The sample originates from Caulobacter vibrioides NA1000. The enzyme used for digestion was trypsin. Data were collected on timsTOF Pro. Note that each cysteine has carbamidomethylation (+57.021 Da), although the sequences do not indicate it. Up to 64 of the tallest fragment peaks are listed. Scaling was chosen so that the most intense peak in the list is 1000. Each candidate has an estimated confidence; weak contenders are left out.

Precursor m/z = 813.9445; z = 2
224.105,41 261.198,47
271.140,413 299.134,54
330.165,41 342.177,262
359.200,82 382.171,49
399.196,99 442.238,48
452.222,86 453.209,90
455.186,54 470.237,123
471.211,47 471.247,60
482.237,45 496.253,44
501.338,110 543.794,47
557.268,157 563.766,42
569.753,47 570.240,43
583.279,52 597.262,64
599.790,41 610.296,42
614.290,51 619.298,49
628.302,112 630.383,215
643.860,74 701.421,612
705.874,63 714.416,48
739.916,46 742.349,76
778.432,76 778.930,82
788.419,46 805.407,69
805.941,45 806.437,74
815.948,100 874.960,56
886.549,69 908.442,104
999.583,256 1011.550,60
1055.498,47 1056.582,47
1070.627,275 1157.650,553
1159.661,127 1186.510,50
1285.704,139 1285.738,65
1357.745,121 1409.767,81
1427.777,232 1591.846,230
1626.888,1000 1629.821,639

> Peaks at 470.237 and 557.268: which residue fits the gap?
The difference is 87.031, which corresponds to serine (S), residue mass 87.032.

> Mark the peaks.
y4 (501.34), y5 (630.38), y6 (701.42), y9 (999.58), y10 (1070.63), y11 (1157.65), y12 (1285.70), y14 (1427.78), y15^2+ (778.43), b3 (271.14), b4 (342.18), b5 (470.24), b6 (557.27), b7 (628.30), b8 (742.35), y14-H2O (1409.77), y14-NH3^2+ (705.87), b5-H2O (452.22), b5-NH3 (453.21), b7-H2O (610.30), b10-H2O (908.44), a5 (442.24), precursor (1626.89), QAAQ internal (399.20), y15^2+ 13C (778.93)

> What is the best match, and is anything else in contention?
AQAAQSANAIAEQLIK
Confidence: near certain, 99%
Other possibilities: none close

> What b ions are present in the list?
b3, b4, b5, b6, b7 and b8.